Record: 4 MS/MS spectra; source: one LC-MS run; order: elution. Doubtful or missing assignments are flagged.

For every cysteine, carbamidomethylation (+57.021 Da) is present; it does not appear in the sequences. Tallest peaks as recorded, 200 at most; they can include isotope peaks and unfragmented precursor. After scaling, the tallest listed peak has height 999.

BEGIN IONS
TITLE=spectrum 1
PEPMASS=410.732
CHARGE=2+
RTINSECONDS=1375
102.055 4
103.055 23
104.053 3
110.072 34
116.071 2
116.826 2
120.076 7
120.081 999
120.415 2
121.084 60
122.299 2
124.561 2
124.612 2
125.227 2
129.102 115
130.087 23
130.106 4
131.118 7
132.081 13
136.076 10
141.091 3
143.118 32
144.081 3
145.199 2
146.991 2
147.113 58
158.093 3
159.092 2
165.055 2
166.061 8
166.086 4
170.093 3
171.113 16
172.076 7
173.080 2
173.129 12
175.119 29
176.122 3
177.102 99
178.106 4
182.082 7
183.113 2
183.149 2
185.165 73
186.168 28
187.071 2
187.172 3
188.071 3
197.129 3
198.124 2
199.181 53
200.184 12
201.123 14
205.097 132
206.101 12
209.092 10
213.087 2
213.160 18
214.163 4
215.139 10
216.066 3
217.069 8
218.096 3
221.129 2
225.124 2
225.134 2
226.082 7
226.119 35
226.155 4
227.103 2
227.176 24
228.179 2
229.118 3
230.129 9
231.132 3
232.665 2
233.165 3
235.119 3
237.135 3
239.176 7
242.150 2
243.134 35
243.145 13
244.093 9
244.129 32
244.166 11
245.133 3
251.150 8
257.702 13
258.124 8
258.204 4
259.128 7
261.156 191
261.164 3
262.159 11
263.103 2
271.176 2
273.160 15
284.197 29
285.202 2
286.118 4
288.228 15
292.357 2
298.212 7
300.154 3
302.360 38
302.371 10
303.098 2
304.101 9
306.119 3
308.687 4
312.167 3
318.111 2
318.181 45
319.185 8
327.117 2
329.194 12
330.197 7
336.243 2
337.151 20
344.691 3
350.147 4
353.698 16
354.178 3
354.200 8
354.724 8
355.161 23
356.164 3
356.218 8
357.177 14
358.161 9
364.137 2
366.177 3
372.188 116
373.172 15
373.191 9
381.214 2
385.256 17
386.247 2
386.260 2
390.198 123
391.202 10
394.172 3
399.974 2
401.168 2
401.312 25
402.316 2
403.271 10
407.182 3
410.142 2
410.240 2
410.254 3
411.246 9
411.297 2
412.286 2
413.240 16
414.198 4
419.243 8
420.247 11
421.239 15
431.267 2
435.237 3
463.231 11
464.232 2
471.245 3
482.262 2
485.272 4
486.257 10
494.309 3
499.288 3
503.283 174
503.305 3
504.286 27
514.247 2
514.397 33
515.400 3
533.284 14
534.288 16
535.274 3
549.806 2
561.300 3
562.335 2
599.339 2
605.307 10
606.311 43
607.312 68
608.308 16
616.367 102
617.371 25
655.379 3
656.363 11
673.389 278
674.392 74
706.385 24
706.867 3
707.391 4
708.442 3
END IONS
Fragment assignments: y1 +K = 147.113; y2 +N = 261.156; y3 +E = 390.198; y4 +I = 503.283; y5 +L = 616.367; y5++ = 308.687; y6 +G = 673.389; b2 +FG = 205.097; b3 +L = 318.181; b4 +I = 431.267; y1-H2O = 129.102; y1-NH3 = 130.087; y2-H2O = 243.145; y2-NH3 = 244.129; y3-H2O = 372.188; y3-NH3 = 373.172; y4-H2O = 485.272; y4-NH3 = 486.257; y5-NH3 = 599.339; y6-H2O = 655.379; y6-NH3 = 656.363; a2 = 177.102; a4 = 403.271; int(GL-CO) = 143.118; int(GL) = 171.113; int(LI-CO) = 199.181; int(IE-CO) = 215.139; int(IE-H2O) = 225.124; int(EN-H2O) = 226.082; int(LI) = 227.176; int(IE) = 243.134; int(EN) = 244.093; int(GLI) = 284.197; int(LIE) = 356.218; int(IEN) = 357.177; int(GLIE) = 413.240; imm. E = 102.055; imm. F = 120.081; imm. F isotope = 121.084; y1-H2O isotope = 130.106; a2 isotope = 178.106; int(LI-CO) isotope = 200.184; b2 isotope = 206.101; int(LI) isotope = 228.179; y2-NH3 isotope = 245.133; y2 isotope = 262.159; int(GLI) isotope = 285.202; b3 isotope = 319.185; y3-H2O isotope = 373.191; y3 isotope = 391.202; y4 isotope = 504.286; y5 isotope = 617.371; y6 isotope = 674.392
Putative peptide: FGLIENK, probability 0.99
Cleavages seen: 6 of 6
Neutral mass: 819.449 Da
Residues the ladder does not order: none

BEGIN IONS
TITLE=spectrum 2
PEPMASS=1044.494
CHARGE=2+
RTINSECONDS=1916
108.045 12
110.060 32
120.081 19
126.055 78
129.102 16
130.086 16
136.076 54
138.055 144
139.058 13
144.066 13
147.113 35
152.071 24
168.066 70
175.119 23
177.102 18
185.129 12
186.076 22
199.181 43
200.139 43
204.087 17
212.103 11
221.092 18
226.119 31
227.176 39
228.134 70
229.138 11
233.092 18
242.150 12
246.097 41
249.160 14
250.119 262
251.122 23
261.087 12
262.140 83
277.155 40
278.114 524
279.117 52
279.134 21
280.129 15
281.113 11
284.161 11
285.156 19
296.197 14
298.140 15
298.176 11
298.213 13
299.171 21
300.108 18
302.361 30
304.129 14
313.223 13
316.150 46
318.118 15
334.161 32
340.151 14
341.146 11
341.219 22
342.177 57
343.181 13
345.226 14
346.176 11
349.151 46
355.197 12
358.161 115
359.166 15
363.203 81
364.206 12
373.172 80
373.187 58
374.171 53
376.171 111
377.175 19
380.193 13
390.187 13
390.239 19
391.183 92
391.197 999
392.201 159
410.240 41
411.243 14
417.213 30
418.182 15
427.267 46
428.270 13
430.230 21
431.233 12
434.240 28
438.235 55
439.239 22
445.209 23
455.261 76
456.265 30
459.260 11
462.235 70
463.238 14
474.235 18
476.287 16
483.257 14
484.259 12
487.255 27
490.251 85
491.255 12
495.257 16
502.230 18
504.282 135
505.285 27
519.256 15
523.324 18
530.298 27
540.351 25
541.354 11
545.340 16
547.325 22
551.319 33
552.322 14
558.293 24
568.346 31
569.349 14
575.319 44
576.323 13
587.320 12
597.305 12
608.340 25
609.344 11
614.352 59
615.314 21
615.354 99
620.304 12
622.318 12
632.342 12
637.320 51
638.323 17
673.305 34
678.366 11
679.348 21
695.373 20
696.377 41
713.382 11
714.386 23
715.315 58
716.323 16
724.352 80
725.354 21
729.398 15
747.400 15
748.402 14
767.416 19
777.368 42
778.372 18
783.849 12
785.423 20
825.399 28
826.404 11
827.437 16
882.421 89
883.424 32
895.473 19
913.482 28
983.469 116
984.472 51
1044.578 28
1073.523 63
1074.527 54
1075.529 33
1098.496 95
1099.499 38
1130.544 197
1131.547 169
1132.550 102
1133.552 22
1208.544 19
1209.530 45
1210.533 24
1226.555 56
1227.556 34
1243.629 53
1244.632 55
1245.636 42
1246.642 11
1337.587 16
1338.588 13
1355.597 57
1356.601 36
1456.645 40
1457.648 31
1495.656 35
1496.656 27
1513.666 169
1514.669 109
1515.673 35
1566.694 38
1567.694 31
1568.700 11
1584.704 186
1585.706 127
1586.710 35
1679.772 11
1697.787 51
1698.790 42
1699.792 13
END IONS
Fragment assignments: y1 +K = 147.113; y2 +D = 262.140; y3 +E = 391.183; y4 +V = 490.251; y5 +F = 637.320; y6 +S = 724.352; y7 +T = 825.399; y8 +G = 882.421; y9 +T = 983.469; y10 +D = 1098.496; y11 +Q = 1226.555; y12 +E = 1355.597; y13 +T = 1456.645; y14 +G = 1513.666; y15 +A = 1584.704; b2 +NY = 278.114; b3 +L = 391.197; b4 +I = 504.282; b5 +A = 575.319; b6 +G = 632.342; y1-H2O = 129.102; y1-NH3 = 130.086; y3-H2O = 373.172; y11-H2O = 1208.544; y11-NH3 = 1209.530; y12-H2O = 1337.587; y14-H2O = 1495.656; y15-H2O = 1566.694; y15-H2O++ = 783.849; b2-NH3 = 261.087; b3-H2O = 373.187; b4-NH3 = 487.255; b5-NH3 = 558.293; b6-NH3 = 615.314; a2 = 250.119; a3 = 363.203; a4 = 476.287; a5 = 547.325; int(IA) = 185.129; int(LI-CO) = 199.181; int(LI) = 227.176; int(IAG) = 242.150; int(YL-CO) = 249.160; int(YL) = 277.155; int(LIA) = 298.213; int(YLI) = 390.239; imm. F = 120.081; imm. Y = 136.076; a2 isotope = 251.122; b2 isotope = 279.117; a3 isotope = 364.206; b3 isotope = 392.201; y4 isotope = 491.255; b4 isotope = 505.285; b5 isotope = 576.323; y5 isotope = 638.323; y6 isotope = 725.354; y7 isotope = 826.404; y8 isotope = 883.424; y9 isotope = 984.472; y10 isotope = 1099.499; y11-NH3 isotope = 1210.533; y11 isotope = 1227.556; y12-H2O isotope = 1338.588; y12 isotope = 1356.601; y13 isotope = 1457.648; y14-H2O isotope = 1496.656; y14 isotope = 1514.669; y14 2nd isotope = 1515.673; y15-H2O isotope = 1567.694; y15-H2O 2nd isotope = 1568.700; y15 isotope = 1585.706; y15 2nd isotope = 1586.710
Putative peptide: NYLIAGTEQDTGTSFVEDK, probability 0.99
Cleavages seen: 17 of 18
Neutral mass: 2086.973 Da
Residues the ladder does not order: N1-Y2

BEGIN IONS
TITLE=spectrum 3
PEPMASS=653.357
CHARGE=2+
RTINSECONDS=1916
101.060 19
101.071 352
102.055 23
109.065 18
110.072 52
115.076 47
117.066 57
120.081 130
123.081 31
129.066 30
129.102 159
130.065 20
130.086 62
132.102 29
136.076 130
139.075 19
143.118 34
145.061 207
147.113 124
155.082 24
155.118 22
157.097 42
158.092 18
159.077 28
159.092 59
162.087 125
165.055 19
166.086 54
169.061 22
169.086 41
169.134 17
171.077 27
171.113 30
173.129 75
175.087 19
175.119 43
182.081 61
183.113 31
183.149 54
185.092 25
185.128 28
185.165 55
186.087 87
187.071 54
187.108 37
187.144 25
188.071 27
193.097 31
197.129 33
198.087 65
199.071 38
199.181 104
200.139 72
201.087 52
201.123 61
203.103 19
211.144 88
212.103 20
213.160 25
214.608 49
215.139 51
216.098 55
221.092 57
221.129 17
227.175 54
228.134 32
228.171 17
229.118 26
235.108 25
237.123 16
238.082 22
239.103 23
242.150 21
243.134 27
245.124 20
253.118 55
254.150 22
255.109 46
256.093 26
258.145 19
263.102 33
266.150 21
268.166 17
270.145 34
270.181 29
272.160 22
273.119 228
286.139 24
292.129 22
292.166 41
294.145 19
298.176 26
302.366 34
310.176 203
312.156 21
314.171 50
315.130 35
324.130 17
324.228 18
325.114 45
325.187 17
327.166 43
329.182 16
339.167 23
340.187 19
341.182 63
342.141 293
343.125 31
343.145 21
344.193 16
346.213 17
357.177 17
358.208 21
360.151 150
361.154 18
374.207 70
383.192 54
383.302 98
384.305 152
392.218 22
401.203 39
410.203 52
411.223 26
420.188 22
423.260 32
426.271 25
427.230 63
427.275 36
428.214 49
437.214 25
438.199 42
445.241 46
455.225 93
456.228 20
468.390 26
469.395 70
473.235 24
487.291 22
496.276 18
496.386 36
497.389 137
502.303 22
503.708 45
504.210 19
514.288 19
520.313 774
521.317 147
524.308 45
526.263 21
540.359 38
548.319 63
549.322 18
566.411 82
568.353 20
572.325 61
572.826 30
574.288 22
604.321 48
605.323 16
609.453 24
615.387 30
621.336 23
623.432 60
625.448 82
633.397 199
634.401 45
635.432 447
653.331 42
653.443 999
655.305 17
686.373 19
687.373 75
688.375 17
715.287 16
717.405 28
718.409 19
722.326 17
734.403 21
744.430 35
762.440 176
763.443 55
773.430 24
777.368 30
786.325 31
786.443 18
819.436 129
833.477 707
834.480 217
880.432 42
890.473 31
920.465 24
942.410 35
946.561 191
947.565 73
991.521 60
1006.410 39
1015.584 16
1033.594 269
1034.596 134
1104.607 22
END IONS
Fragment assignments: y1 +K = 147.113; y2 +Y = 310.176; y3 +L = 423.260; y4 +P = 520.313; y5 +L = 633.397; y6 +E = 762.440; y7 +A = 833.477; y8 +I = 946.561; y9 +S = 1033.594; b2 +SG = 145.061; b3 +Q = 273.119; b4 +S = 360.151; b5 +I = 473.235; y1-H2O = 129.102; y1-NH3 = 130.086; y2-H2O = 292.166; y4-H2O = 502.303; y6-H2O = 744.430; y9-H2O = 1015.584; y10-H2O++ = 572.325; b3-H2O = 255.109; b3-NH3 = 256.093; b4-H2O = 342.141; b4-NH3 = 343.125; b5-H2O = 455.225; b6-H2O = 526.263; b7-H2O = 655.305; a2 = 117.066; a3 = 245.124; a5 = 445.241; int(GQ-CO) = 158.092; int(SI-CO) = 173.129; int(SI-H2O) = 183.113; int(LP-CO) = 183.149; int(IA) = 185.128; int(GQ) = 186.087; int(QS-H2O) = 198.087; int(AE) = 201.087; int(SI) = 201.123; int(LP) = 211.144; int(EL-CO) = 215.139; int(QS) = 216.098; int(EL) = 243.134; int(SIA-H2O) = 254.150; int(SIA) = 272.160; int(IAE) = 314.171; int(LPL) = 324.228; int(QSI) = 329.182; int(ELP) = 340.187; int(PLY) = 374.207; int(SIAE) = 401.203; int(AELP) = 411.223; int(LPLY) = 487.291; imm. Q = 101.071; imm. E = 102.055; imm. Y = 136.076; b4-H2O isotope = 343.145; b4 isotope = 361.154; b5-H2O isotope = 456.228; y4 isotope = 521.317; y10-H2O++ isotope = 572.826; y5 isotope = 634.401; y6 isotope = 763.443; y7 isotope = 834.480; y8 isotope = 947.565; y9 isotope = 1034.596
Putative peptide: SGQSIAELPLYK, probability 0.50 / SGQSIAEIPLYK, probability 0.50
Neutral mass: 1304.699 Da

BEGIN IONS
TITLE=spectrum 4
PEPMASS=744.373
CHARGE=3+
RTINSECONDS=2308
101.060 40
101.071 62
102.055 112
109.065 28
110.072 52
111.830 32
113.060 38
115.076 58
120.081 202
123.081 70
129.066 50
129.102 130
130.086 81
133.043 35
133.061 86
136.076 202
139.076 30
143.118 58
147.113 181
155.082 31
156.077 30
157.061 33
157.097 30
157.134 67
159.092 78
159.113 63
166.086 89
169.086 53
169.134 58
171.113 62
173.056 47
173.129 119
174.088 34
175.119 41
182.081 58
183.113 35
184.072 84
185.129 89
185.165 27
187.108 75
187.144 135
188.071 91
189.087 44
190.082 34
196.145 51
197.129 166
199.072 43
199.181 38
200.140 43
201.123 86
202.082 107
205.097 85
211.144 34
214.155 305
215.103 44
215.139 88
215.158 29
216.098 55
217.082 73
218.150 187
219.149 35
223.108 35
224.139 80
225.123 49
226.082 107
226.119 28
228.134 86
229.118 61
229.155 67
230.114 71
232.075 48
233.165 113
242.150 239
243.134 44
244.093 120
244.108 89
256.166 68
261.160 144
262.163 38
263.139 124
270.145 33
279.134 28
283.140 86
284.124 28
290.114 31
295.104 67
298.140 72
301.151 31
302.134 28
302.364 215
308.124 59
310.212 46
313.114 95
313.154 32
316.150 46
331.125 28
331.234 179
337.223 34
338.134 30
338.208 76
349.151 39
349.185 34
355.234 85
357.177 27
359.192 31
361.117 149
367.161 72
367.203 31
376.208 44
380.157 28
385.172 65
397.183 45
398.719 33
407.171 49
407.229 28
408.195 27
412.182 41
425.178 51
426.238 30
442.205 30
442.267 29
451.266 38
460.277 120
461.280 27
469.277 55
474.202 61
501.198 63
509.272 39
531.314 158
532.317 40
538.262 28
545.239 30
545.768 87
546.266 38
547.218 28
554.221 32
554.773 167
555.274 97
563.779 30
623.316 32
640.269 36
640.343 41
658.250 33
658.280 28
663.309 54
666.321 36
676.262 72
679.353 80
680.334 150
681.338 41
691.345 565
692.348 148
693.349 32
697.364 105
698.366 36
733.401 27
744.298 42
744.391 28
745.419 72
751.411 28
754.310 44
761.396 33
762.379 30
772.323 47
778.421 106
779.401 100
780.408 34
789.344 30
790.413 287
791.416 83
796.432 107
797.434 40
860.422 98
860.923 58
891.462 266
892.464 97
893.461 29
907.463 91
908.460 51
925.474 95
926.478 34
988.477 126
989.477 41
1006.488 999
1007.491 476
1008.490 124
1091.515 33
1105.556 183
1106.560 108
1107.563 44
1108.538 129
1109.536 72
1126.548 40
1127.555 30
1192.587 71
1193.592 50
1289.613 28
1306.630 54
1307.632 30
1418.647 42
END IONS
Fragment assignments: y1 +K = 147.113; y2 +A = 218.150; y3 +L = 331.234; y4 +E = 460.277; y5 +A = 531.314; y6 +C = 691.345; y7 +V = 790.413; y8 +T = 891.462; y9 +D = 1006.488; y10 +V = 1105.556; y11 +S = 1192.587; y12 +N = 1306.630; b2 +QI = 242.150; b3 +I = 355.234; b4 +N = 469.277; b6 +GN = 640.343; b7 +G = 697.364; b8 +V = 796.432; b9 +E = 925.474; b11 +NS = 1126.548; y1-H2O = 129.102; y1-NH3 = 130.086; y2-H2O = 200.140; y2-NH3 = 201.123; y4-H2O = 442.267; y9-H2O = 988.477; y12-NH3 = 1289.613; y13-NH3 = 1418.647; b2-H2O = 224.139; b2-NH3 = 225.123; b3-H2O = 337.223; b3-NH3 = 338.208; b4-H2O = 451.266; b5-NH3 = 509.272; b6-NH3 = 623.316; b7-H2O = 679.353; b7-NH3 = 680.334; b8-H2O = 778.421; b8-NH3 = 779.401; b9-H2O = 907.463; b11-H2O = 1108.538; a1 = 101.071; a2 = 214.155; int(GV) = 157.097; int(LA-CO) = 157.134; int(SV-CO) = 159.113; int(NS-CO) = 174.088; int(NS-H2O) = 184.072; int(LA) = 185.129; int(SV) = 187.108; int(DT-CO) = 189.087; int(DT-H2O) = 199.072; int(NS) = 202.082; int(VD) = 215.103; int(EL-CO) = 215.139; int(EN-CO) = 216.098; int(DT) = 217.082; int(EN-H2O) = 226.082; int(IN) = 228.134; int(VE) = 229.118; int(CA) = 232.075; int(EL) = 243.134; int(EN) = 244.093; int(NSV-H2O) = 283.140; int(SVD-H2O) = 284.124; int(VDT-H2O) = 298.140; int(NSV) = 301.151; int(SVD) = 302.134; int(ENS-H2O) = 313.114; int(VDT) = 316.150; int(ENS) = 331.125; int(CAE) = 361.117; int(CAEL) = 474.202; imm. E = 102.055; imm. C(cam) = 133.043; a2 isotope = 215.158; y4 isotope = 461.280; y5 isotope = 532.317; b7-NH3 isotope = 681.338; y6 isotope = 692.348; y6 2nd isotope = 693.349; b7 isotope = 698.366; b8-NH3 isotope = 780.408; y7 isotope = 791.416; b8 isotope = 797.434; y8 isotope = 892.464; y8 2nd isotope = 893.461; b9-H2O isotope = 908.460; b9 isotope = 926.478; y9-H2O isotope = 989.477; y9 isotope = 1007.491; y9 2nd isotope = 1008.490; y10 isotope = 1106.560; y10 2nd isotope = 1107.563; b11-H2O isotope = 1109.536; b11 isotope = 1127.555; y11 isotope = 1193.592; y12 isotope = 1307.632
Putative peptide: QIINGNGVENSVDTVCAELAK, probability 0.99
Cleavages seen: 18 of 20
Neutral mass: 2230.097 Da
Residues the ladder does not order: Q1-I2, G5-N6

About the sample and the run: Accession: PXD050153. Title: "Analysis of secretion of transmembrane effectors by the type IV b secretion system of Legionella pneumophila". The sample derives from Legionella pneumophila. Digestion was done with trypsin. Which instrument and fragmentation? Q Exactive and HCD.